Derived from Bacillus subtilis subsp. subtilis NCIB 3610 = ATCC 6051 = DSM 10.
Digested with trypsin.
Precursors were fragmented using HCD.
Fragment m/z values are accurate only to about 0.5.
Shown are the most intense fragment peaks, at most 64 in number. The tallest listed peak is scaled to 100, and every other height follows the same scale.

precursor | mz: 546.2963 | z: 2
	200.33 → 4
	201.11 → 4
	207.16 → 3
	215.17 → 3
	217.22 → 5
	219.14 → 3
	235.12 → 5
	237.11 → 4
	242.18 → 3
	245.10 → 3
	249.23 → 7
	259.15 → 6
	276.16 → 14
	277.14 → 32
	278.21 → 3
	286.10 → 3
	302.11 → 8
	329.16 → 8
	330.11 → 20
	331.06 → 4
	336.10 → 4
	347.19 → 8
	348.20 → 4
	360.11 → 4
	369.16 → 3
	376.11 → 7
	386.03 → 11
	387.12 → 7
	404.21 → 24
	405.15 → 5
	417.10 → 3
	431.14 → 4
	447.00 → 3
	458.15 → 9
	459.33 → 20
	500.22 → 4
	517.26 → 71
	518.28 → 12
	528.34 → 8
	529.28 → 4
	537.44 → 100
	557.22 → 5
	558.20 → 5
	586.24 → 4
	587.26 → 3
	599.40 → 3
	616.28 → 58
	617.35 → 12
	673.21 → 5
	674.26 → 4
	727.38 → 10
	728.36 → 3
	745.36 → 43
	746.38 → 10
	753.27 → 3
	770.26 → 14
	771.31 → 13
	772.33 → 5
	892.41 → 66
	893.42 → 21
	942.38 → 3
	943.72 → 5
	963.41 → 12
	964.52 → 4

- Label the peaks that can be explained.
  y(2)	276.16
b(3)-H2O	329.16
b(3)-NH3	330.11
b(3)	347.19
y(3)	404.21
y(3)+i	405.15
b(4)-H2O	458.15
y(4)-NH3	500.22
y(4)	517.26
y(4)+i	518.28
precursor-H2O^2	537.44
b(5)-H2O	557.22
b(5)-NH3	558.20
y(5)-NH3	599.40
y(5)	616.28
y(5)+i	617.35
y(6)-H2O	727.38
y(6)	745.36
y(6)+i	746.38
y(7)	892.41
y(7)+i	893.42
y(8)	963.41
y(8)+i	964.52

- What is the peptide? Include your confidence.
  QAFEVLQTR [near certain]

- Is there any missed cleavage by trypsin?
  Missed sites: 0.